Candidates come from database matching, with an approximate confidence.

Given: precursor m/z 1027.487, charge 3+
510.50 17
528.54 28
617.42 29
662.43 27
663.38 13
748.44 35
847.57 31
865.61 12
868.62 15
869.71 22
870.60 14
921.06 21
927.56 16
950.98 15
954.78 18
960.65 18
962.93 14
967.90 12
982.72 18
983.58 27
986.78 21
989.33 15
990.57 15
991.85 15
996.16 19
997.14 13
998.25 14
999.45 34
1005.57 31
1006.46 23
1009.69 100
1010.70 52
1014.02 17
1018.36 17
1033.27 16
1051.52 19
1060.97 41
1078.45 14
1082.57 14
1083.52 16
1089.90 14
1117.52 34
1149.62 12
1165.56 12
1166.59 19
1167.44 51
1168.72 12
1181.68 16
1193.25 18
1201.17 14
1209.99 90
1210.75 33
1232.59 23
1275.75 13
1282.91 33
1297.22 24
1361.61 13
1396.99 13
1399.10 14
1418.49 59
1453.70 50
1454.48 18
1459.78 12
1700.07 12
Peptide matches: unidentified
Precursor neutral mass: 3079.439 Da

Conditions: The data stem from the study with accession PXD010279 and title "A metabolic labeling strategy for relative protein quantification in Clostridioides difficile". The sample is from Clostridioides difficile 630. Cytosolic protein from sonicated cells, 14N sample mixed 1:1 with 15N heavy standard, SDS-PAGE with 10 gel slices, in-gel trypsin digestion, iRT peptides; nanoLC C18 80 min gradient, LTQ Orbitrap Velos Pro, top-20 DDA. The sample: strain: 630Δerm; material: cells; extract: cytosolic protein fraction; medium: brain heart infusion (BHI) complex medium; time: late exponential phase; internal standard: 15N-labelled cells grown on 15N-CDCM. The protease used was trypsin. The instrument was LTQ Orbitrap Velos, and the fragmentation method was CID. Expect fragment mass errors of up to 0.5 m/z.